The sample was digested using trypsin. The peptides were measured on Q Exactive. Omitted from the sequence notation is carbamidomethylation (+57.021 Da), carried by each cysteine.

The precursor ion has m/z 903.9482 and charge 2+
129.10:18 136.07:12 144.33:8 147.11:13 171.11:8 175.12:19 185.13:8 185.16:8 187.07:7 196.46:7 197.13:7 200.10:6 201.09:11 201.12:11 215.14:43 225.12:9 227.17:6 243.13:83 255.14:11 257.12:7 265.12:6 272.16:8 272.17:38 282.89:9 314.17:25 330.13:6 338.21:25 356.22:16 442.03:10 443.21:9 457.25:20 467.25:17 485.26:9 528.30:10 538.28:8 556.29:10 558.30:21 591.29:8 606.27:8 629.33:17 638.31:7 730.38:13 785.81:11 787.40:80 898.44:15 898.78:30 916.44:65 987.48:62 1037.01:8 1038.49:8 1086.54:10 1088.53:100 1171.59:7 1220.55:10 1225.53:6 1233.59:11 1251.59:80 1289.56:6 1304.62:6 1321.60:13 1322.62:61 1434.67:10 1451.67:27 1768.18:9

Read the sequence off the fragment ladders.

The 2+ precursor at m/z 903.9482 corresponds to a neutral mass of 1805.882 Da.

The y-ion series, read from the C-terminus, with a start of 19.018 (water plus a proton):
y1 175.12: +156.10 = R
y2 272.17: +97.05 = P
y4 457.25: +185.08 = a gap consistent with A + N, or G + Q
y5 558.30: +101.05 = T
y6 629.33: +71.03 = A
y7 730.38: +101.05 = T
y8 787.40: +57.02 = G
y9 916.44: +129.04 = E
y10 987.48: +71.04 = A
y11 1088.53: +101.05 = T
y12 1251.59: +163.06 = Y
y13 1322.62: +71.03 = A
y14 1451.67: +129.05 = E
From the end of the y ladder to the whole peptide (MH+): 355.22 = an unassigned stretch

The b ladder begins at 1.007 (a proton) and is read from the N-terminus:
b2 243.13: +242.12 = a gap consistent with E + L/I, or K + N
b3 356.22: +113.09 = L/I
b4 485.26: +129.04 = E
b5 556.29: +71.03 = A

That gives [242.12]LEAYTAEGTAT[185.08]PR; these steps do not settle the rest. Mass does not tell L from I, so L stands for either.

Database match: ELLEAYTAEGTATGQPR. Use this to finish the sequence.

- EL: calculated 242.127, observed 242.12
- GQ: calculated 185.080, observed 185.08
Its calculated mass is 1805.880 Da, and the precursor gives 1805.882.

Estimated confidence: 0.99
Fragment annotation:
* 136.07 = immonium Y
* 175.12 = y1
* 187.07 = int(EG)
* 201.09 = int(EA)
* 215.14 = a2
* 225.12 = b2-H2O
* 227.17 = int(LL)
* 243.13 = b2
* 255.14 = y2-NH3
* 265.12 = int(YT)
* 272.17 = y2
* 314.17 = int(LEA)
* 338.21 = b3-H2O
* 356.22 = b3
* 457.25 = y4
* 467.25 = b4-H2O
* 485.26 = b4
* 528.30 = a5
* 538.28 = b5-H2O
* 556.29 = b5
* 558.30 = y5
* 629.33 = y6
* 730.38 = y7
* 787.40 = y8
* 916.44 = y9
* 987.48 = y10
* 1088.53 = y11
* 1233.59 = y12-H2O
* 1251.59 = y12
* 1304.62 = y13-H2O
* 1322.62 = y13
* 1451.67 = y14